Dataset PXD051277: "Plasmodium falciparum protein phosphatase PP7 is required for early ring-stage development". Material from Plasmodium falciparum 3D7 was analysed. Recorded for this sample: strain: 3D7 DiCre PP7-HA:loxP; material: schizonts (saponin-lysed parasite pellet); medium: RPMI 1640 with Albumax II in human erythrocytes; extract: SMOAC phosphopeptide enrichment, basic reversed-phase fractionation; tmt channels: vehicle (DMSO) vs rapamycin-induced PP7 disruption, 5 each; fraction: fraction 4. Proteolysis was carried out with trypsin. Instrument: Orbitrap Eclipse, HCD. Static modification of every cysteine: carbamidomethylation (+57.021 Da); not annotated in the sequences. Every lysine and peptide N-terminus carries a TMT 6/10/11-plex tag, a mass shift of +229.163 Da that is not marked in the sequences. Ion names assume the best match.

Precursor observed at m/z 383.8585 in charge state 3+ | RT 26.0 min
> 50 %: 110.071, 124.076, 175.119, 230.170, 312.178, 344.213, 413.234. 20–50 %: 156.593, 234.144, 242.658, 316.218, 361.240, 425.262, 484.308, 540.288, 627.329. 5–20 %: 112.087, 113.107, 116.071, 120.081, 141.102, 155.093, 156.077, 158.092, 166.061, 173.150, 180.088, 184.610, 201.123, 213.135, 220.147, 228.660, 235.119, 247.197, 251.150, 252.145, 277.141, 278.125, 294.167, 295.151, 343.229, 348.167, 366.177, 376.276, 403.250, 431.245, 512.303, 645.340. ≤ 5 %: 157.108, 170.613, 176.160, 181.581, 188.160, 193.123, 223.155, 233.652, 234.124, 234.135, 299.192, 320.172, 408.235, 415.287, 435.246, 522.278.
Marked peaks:
- y1 +R, 175.12
- y2 +H, 312.18
- y2 2+, 156.59
- y3 +L, 425.26
- y3 2+, 213.14
- y4 +D, 540.29
- b1 +N, 344.21
- y1-H2O, 157.11
- y1-NH3, 158.09
- y2-H2O, 294.17
- y2-NH3, 295.15
- y3-NH3, 408.24
- y4-H2O, 522.28
- b2-H3PO4, 413.23
- b3-H3PO4, 512.30
- b4-H3PO4, 627.33
- a1, 316.22
- int(LH-CO), 223.16
- int(LH), 251.15
- int(DLH), 366.18
- immonium H, 110.07
- immonium R-NH3, 112.09
- intact tag, 230.17
Sequence: NS[+79.9663]VDLHR (99%)
Calculated mass: 1148.5542 Da
Bond coverage: 5 of 6
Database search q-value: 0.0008
From protein: Ubiquitin-like protein, putative (PF3D7_0922100, Q8I2T2)
Position in protein: 356-362
Organism: Plasmodium falciparum
Neutral mass: 1148.554 Da
Order not fixed by the main ion series: S2-V3